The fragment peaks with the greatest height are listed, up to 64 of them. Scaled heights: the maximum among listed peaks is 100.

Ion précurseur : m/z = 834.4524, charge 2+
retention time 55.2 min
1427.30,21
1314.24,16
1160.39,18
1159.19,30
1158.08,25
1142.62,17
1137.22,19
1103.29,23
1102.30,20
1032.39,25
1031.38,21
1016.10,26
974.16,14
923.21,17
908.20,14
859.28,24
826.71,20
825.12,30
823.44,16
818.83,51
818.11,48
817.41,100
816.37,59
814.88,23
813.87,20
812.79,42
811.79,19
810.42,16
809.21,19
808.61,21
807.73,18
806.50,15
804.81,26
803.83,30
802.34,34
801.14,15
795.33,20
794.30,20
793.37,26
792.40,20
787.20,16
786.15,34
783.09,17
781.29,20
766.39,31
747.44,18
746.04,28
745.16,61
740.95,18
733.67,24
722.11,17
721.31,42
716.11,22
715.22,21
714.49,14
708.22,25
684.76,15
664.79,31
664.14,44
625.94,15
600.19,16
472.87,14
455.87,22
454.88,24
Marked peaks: no assignments
Possible peptides: unassigned

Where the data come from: Peptides were generated by digestion with trypsin. Fragmented by CID. Fragments were measured at unit resolution, so match them within 0.5 m/z.